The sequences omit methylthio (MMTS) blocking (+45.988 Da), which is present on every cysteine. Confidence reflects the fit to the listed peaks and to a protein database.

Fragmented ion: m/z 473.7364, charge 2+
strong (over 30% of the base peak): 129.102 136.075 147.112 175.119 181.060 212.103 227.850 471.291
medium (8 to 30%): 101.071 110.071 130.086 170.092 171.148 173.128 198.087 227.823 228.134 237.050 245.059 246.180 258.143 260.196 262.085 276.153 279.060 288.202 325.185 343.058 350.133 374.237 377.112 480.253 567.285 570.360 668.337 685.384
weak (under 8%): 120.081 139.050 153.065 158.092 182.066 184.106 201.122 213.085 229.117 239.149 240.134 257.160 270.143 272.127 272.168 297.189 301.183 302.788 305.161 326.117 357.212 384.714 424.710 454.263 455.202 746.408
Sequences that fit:
1. NM(+15.99)DVPNIK: 99%
Mods: oxidation on M2 | Formula: C39H67N11O14S | Error: -0.8 ppm | Matched intensity: 33% | Cleavages seen: 6 of 7 | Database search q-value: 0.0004 | Precursor neutral mass: 945.458 Da | Termini: one end was not made by the enzyme | Order not shown by the fragments: N1-M2
Matched peaks: y1-H2O+ at 129.10 | y1-NH3+ at 130.09 | y1+ at 147.11 | b2-CH4SO+ at 198.09 | b2-NH3+ at 245.06 | y2+ at 260.20 | b2+ at 262.09 | internal PNI at 325.19 | y3-NH3+ at 357.21 | y3+ at 374.24 | b3+ at 377.11 | y4-NH3+ at 454.26 | y4+ at 471.29 | y5+ at 570.36 | y6+ at 685.38

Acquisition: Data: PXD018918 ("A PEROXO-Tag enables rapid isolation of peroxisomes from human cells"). The sample originates from Homo sapiens. Experimental condition: strain: HEK293T; material: whole-cell lysate; extract: none (whole-cell digest); pool: Control-PEROXO and HA-PEROXO cells combined, high pH fractionated. Digestion: trypsin. The spectra were recorded on Q Exactive HF-X.